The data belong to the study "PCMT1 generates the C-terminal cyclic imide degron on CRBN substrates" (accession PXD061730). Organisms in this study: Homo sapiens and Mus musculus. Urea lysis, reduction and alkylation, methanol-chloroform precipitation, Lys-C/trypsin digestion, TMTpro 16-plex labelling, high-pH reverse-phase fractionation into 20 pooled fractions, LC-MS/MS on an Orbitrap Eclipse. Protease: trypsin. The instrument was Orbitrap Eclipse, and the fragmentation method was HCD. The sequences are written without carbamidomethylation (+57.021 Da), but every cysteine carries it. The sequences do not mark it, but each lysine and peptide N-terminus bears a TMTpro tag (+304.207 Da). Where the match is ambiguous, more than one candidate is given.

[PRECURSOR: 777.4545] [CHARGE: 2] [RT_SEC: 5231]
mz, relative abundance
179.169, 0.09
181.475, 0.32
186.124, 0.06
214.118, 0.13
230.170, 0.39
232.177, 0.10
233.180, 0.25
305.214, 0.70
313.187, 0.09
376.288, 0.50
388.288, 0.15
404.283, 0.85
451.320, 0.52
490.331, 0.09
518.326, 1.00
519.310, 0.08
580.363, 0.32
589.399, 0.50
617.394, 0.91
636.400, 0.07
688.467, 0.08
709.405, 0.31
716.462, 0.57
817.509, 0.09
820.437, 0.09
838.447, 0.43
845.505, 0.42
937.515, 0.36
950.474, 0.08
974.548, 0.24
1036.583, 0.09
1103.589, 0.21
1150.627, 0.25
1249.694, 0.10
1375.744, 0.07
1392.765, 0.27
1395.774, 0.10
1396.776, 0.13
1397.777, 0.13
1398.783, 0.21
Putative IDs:
1. VNVVEQ[+0.9840]EK (99%)
Elemental formula: C56[13C]14H118N12[15N]4O22
Precursor mass error: -0.8 ppm
Precursor neutral mass: 1552.894 Da
Order not shown by the fragments: none
Peak annotations: 518.326 b2, 617.394 b3, 404.283 b1, 305.214 cleaved tag, 716.462 b4, 451.320 y1, 589.399 a3, 376.288 a1, 838.447 y4, 845.505 b5, 937.515 y5, 580.363 y2, 709.405 y3, 1150.627 y7, 974.548 b6, 1103.589 b7, 214.118 NV internal, 490.331 a2, 1036.583 y6, 820.437 y4-H2O, 313.187 NVV internal, 817.509 a5, 688.467 a4, 186.124 NV-CO internal